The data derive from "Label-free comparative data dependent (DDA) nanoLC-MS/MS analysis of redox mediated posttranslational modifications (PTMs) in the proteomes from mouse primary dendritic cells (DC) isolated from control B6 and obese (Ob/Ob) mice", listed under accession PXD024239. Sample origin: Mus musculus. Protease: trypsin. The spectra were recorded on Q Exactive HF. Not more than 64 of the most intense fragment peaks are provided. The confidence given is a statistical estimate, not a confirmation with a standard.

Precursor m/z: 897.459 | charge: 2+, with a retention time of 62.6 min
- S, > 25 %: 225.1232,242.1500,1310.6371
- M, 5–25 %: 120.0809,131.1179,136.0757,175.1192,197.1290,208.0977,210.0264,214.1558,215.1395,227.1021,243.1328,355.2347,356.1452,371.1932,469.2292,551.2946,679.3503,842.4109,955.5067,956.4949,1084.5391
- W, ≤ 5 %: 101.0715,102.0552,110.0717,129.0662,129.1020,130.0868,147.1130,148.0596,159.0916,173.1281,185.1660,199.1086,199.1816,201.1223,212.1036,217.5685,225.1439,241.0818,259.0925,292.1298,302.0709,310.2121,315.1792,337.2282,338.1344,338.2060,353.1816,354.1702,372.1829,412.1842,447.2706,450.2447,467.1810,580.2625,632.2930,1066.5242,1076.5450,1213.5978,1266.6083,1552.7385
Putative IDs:
  LQLEPEELYQTFQR (about even, 50%)
  LQLEPEEIYQTFQR (about even, 50%)
Mass alone cannot separate the I and L versions.
Precursor neutral mass: 1792.903 Da
Assignments, taking the likeliest candidate:
  101.0715 immonium Q
  102.0552 immonium E
  120.0809 immonium F
  136.0757 immonium Y
  175.1192 y1+
  199.1086 int EP-CO
  214.1558 a2+
  215.1395 int LE-CO
  225.1232 b2-NH3+
  227.1021 int EP
  241.0818 int EE-H2O
  242.1500 b2+
  243.1328 int LE
  259.0925 int EE
  292.1298 int YQ
  337.2282 b3-H2O+
  338.1344 int EPE-H2O
  338.2060 b3-NH3+
  353.1816 int QLE-H2O
  355.2347 b3+
  356.1452 int EPE
  371.1932 int QLE
  450.2447 y3+
  469.2292 int LEPE
  551.2946 y4+
  632.2930 int PEELY
  679.3503 y5+
  842.4109 y6+
  955.5067 y7+
  1066.5242 y8-H2O+
  1084.5391 y8+
  1213.5978 y9+
  1310.6371 y10+
  1552.7385 y12+